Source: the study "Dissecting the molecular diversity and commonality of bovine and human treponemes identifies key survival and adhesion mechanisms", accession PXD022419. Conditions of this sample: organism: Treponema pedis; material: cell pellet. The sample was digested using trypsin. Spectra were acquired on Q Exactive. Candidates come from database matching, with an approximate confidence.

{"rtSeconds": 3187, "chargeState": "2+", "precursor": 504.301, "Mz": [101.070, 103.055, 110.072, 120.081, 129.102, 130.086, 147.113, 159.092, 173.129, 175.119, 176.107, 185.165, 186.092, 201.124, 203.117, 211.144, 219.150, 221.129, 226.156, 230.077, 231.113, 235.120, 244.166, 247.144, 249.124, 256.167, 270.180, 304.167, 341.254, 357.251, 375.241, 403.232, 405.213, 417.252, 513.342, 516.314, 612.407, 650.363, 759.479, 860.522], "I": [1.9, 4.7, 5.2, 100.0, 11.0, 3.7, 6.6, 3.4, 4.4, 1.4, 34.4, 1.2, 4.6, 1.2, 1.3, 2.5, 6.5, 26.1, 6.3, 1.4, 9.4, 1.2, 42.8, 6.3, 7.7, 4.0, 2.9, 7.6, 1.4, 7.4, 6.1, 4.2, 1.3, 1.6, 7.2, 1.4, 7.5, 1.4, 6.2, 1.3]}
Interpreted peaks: y1 147.113, y2 244.166, y3 357.251, y5 513.342, y6 612.407, y7 759.479, y8 860.522, b2 249.124, y1-H2O 129.102, y1-NH3 130.086, y2-H2O 226.156, b2-H2O 231.113, a2 221.129, int. LP 211.144, int. FV-CO 219.150, int. FV 247.144, int. VGV 256.167, int. GVL 270.180, int. FVG 304.167, int. FVGV 403.232, int. TFVG 405.213, imm F 120.081
Call: FTFVGVLPK
Assignment confidence: firm
Modified residues: none | Elemental formula: C51H78N10O11 | Calculated monoisotopic mass: 1006.5852 Da | Share of listed intensity explained: 78% | Bond coverage: 7 of 8 | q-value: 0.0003